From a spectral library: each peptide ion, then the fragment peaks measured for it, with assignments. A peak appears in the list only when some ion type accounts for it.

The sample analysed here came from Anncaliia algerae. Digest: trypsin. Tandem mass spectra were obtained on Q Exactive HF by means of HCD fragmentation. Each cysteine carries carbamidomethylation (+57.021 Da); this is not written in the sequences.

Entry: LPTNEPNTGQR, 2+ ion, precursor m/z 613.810
171.113|13 (int(PT-CO))
175.119|19 (y1)
183.149|23 (a2)
199.108|14 (int(PT))
211.145|10 (b2)
216.098|14 (int(TN))
312.194|10 (b3)
345.141|7 (int(TNE))
360.199|9 (y3)
442.194|22 (int(PTNE))
548.757|14 (y10-NH3++)
555.282|9 (b5)
557.269|49 (y10++)
672.342|100 (y6)
801.392|14 (y7)
915.427|28 (y8)
1016.472|32 (y9)
Match probability: 99%